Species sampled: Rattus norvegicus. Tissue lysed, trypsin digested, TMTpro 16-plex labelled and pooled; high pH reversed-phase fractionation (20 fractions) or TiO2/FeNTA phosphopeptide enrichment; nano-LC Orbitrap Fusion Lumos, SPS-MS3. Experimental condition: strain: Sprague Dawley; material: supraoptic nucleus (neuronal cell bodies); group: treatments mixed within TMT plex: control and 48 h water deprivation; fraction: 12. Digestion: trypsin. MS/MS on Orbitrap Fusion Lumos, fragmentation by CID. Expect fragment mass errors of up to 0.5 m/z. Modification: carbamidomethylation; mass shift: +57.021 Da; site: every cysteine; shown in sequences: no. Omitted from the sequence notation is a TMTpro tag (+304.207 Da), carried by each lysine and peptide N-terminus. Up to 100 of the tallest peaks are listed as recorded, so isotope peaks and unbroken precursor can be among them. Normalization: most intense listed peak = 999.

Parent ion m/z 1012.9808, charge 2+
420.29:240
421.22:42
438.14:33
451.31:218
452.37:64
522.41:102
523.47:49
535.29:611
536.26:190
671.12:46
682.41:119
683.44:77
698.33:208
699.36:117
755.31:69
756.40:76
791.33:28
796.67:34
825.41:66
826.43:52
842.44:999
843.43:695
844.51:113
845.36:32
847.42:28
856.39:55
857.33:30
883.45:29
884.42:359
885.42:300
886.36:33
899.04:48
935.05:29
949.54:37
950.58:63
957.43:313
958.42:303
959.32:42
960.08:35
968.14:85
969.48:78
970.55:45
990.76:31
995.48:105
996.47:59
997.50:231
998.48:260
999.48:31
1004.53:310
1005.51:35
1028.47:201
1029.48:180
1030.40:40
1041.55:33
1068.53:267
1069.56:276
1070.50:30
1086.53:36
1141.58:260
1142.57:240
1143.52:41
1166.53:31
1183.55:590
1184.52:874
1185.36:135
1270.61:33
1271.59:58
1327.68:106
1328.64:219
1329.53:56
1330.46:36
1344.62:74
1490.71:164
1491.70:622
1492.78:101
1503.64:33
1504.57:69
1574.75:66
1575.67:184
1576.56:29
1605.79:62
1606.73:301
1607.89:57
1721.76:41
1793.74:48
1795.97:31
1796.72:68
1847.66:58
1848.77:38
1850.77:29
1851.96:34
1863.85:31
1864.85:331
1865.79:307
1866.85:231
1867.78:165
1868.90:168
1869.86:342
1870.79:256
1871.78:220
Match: DN[Deamidated]YGELADCCAK - 0.99
Modified residues: deamidation on N2
Calculated monoisotopic mass: 2023.9476 Da
Precursor error: -0.3 ppm
Share of listed intensity explained: 43%
Bond coverage: 11 of 11
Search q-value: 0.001
Organism: Rattus norvegicus
Order taken from the database: none
What each peak is: b1 = 420.29; b1 13C = 421.22; y1 = 451.31; y1 13C = 452.37; y2 = 522.41; b2 = 535.29; b2 13C = 536.26; y3 = 682.41; b3 = 698.33; b3 13C = 699.36; b4 = 755.31; y4-NH3 = 825.41; y4 = 842.44; y4 13C = 843.43; a5 = 856.39; b5 = 884.42; y5 = 957.43; a6 = 969.48; b6 = 997.50; y6 = 1028.47; b7 = 1068.53; y7 = 1141.58; b8-NH3 = 1166.53; b8 = 1183.55; y8 = 1270.61; y9 = 1327.68; y10 = 1490.71; b10 = 1503.64; b11 = 1574.75; y11 = 1605.79